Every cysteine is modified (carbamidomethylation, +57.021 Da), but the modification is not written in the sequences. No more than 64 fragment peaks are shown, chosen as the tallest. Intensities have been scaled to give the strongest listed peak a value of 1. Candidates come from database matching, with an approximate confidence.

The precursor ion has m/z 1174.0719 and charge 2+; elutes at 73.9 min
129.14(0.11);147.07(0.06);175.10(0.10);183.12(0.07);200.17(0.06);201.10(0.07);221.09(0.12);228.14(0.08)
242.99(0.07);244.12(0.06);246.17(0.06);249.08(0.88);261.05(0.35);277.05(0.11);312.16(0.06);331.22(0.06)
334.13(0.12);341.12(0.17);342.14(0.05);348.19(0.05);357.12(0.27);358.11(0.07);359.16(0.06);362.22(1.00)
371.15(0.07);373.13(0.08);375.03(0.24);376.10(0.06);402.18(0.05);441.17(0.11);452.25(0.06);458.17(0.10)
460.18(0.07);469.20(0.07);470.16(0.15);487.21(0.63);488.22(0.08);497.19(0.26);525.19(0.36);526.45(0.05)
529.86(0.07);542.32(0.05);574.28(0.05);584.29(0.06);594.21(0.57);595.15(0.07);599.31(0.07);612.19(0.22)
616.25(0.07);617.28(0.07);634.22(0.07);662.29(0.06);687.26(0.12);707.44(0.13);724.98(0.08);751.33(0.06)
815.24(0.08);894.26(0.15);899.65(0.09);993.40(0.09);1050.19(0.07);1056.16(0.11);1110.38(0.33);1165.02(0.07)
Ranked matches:
- (-17.03)-QHLYSISDEQLRPYFPENK (almost certain, 99%)
PTMs: cyclisation to pyroglutamate on the N-terminus
Elemental formula: C107H155N27O33
Calculated monoisotopic mass: 2346.1281 Da
Matched intensity: 60%
Measured neutral mass: 2346.129 Da
Stretches of unproven order: Q1-H2, I6-R12, P13-Y14, P16-E17
Identified fragments:
129.14(0.11) unknown;147.07(0.06) y1;175.10(0.10) unknown;183.12(0.07) unknown;200.17(0.06) unknown;201.10(0.07) unknown;221.09(0.12) a2;228.14(0.08) unknown
242.99(0.07) y2-H2O;244.12(0.06) unknown;246.17(0.06) unknown;249.08(0.88) b2;261.05(0.35) y2;277.05(0.11) unknown;312.16(0.06) unknown;331.22(0.06) unknown
334.13(0.12) a3;341.12(0.17) unknown;342.14(0.05) unknown;348.19(0.05) unknown;357.12(0.27) unknown;358.11(0.07) unknown;359.16(0.06) unknown;362.22(1.00) b3
371.15(0.07) unknown;373.13(0.08) y3-NH3;375.03(0.24) unknown;376.10(0.06) unknown;402.18(0.05) unknown;441.17(0.11) unknown;452.25(0.06) unknown;458.17(0.10) unknown
460.18(0.07) unknown;469.20(0.07) y4-H2O;470.16(0.15) y4-NH3;487.21(0.63) y4;488.22(0.08) y4 13C;497.19(0.26) a4;525.19(0.36) b4;526.45(0.05) unknown
529.86(0.07) unknown;542.32(0.05) unknown;574.28(0.05) unknown;584.29(0.06) a5;594.21(0.57) b5-H2O;595.15(0.07) unknown;599.31(0.07) unknown;612.19(0.22) b5
616.25(0.07) y5-H2O;617.28(0.07) y5-NH3;634.22(0.07) y5;662.29(0.06) unknown;687.26(0.12) unknown;707.44(0.13) unknown;724.98(0.08) unknown;751.33(0.06) unknown
815.24(0.08) unknown;894.26(0.15) y7;899.65(0.09) unknown;993.40(0.09) y16 2+;1050.19(0.07) unknown;1056.16(0.11) unknown;1110.38(0.33) unknown;1165.02(0.07) p-H2O 2+

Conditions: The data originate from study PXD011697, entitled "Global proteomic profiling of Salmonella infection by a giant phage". Species: Salmonella phage SPN3US. The sample: material: cells; medium: M9CA medium with glucose. Protease used: trypsin. The spectra were recorded on Orbitrap Fusion Lumos. Low-resolution MS/MS; allow 0.5 m/z on fragment masses.